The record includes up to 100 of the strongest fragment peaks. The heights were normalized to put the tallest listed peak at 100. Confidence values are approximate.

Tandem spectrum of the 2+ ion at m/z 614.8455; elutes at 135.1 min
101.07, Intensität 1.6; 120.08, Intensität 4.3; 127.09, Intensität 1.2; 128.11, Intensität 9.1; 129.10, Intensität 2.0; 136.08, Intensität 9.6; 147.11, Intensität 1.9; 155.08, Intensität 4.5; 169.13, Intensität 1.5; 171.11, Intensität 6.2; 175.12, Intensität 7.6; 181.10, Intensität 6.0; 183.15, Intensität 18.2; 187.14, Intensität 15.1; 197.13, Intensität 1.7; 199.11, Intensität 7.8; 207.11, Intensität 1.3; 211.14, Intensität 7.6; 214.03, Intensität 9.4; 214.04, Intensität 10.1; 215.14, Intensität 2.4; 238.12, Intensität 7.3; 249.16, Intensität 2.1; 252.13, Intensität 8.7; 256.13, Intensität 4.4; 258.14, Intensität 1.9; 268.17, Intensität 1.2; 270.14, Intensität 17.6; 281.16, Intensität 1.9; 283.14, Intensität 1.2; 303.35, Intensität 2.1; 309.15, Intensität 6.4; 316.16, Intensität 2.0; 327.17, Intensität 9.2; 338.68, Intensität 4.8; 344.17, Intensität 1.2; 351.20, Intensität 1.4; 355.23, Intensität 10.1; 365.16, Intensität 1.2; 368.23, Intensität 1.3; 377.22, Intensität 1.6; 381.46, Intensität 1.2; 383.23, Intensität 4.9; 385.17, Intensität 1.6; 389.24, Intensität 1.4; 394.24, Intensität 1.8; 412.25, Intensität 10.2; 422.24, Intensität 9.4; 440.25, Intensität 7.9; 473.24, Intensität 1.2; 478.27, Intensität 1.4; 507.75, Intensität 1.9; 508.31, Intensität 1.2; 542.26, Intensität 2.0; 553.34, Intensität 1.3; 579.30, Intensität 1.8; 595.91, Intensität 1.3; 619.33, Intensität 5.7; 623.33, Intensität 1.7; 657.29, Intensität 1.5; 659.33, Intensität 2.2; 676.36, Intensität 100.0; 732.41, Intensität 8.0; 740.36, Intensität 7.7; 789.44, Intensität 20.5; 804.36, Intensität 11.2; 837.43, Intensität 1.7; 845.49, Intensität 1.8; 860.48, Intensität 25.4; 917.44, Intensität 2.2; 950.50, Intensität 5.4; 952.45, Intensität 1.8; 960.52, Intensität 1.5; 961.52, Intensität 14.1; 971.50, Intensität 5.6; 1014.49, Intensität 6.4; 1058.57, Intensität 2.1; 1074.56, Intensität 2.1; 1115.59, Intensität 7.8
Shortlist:
1. IGPTAIPAFWR, 99%
Calculated mass: 1227.6764 Da | Precursor mass error: +0.0 ppm | Explained intensity: 65% | Neutral mass: 1227.676 Da | Residues whose order the peaks leave open: A8-W10
Peak identities:
* 175.12 = y1
* 579.30 = y4
* 676.36 = y5
* 338.68 = y5²⁺
* 789.44 = y6
* 860.48 = y7
* 961.52 = y8
* 1058.57 = y9
* 1115.59 = y10
* 171.11 = b2
* 268.17 = b3
* 440.25 = b5
* 553.34 = b6
* 344.17 = y2-NH3
* 659.33 = y5-NH3
* 351.20 = b4-H2O
* 422.24 = b5-H2O
* 412.25 = a5
* 127.09 = GP-CO internal
* 155.08 = GP internal
* 181.10 = PT-H2O internal
* 183.15 = IP-CO internal
* 199.11 = PT internal
* 211.14 = IP internal
* 238.12 = GPT-H2O internal
* 252.13 = PTA-H2O internal
* 256.13 = GPT internal
* 270.14 = PTA internal
* 316.16 = PAF internal
* 327.17 = GPTA internal
* 383.23 = PTAI internal
* 120.08 = F immonium

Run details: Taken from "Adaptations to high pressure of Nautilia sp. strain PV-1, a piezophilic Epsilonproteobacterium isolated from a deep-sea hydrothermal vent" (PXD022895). The analysed material came from Nautilia sp. PV-1. Sample conditions: strain: PV-1; material: cells; genome: NZ_CP026530. Digestion protease: trypsin. Instrument | Q Exactive HF.